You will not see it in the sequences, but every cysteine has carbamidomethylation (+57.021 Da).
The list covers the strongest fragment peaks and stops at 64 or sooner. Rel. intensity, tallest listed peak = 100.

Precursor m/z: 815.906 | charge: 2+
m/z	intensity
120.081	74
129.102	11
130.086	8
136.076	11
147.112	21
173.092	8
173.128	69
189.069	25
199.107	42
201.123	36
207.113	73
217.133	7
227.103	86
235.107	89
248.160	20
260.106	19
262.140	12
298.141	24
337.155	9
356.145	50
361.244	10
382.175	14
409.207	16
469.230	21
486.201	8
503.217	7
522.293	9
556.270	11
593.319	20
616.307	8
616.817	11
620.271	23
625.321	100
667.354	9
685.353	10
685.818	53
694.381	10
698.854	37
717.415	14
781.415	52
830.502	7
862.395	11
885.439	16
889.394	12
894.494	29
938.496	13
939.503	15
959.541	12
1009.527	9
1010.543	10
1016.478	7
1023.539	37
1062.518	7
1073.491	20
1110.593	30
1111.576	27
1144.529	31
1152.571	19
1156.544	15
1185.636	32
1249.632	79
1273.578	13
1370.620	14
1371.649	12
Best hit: SFFPEEISSM(ox)VLTK
Probability: 0.99
PTMs: oxidation on M10
Elemental formula: C74H115N15O24S
Theoretical neutral mass: 1629.7960 Da
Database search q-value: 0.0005
Order not shown by the fragments: S1-F2, S9-V11
Peak identities: {"625.321": "y11(2+)", "235.107": "b2", "227.103": "internal PE", "1249.632": "y11", "120.081": "imm(F)", "207.113": "a2", "173.128": "internal IS-CO", "781.415": "y7", "356.145": "internal PEE", "199.107": "internal PE-CO", "698.854": "y12(2+)", "1023.539": "y9", "201.123": "internal IS", "1185.636": "y11-CH4SO", "894.494": "y8", "469.230": "internal PEEI", "147.112": "y1", "248.160": "y2", "593.319": "y11-CH4SO(2+)", "1152.571": "y10", "382.175": "b3", "717.415": "y7-CH4SO", "959.541": "y9-CH4SO", "129.102": "y1-H2O", "361.244": "y3", "694.381": "y6", "130.086": "y1-NH3", "830.502": "y8-CH4SO"}
Likely interfering peptide: IREYFGGFGEVESIELPM(ox)DNK, charge 3, m/z 816.06; its peaks: y5 620.271, y7 862.395, y9 1062.518, b10 1156.544

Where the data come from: Taxonomy: Mus musculus. Sample conditions: material: retina; genotype: wild type; health: healthy; time: postnatal day 38; setting: dark rearing to postnatal day 28, then cyclic light rearing for 9 days; sex: male. Digestion was done with trypsin. The instrument in this experiment was Q Exactive; ions were fragmented by HCD.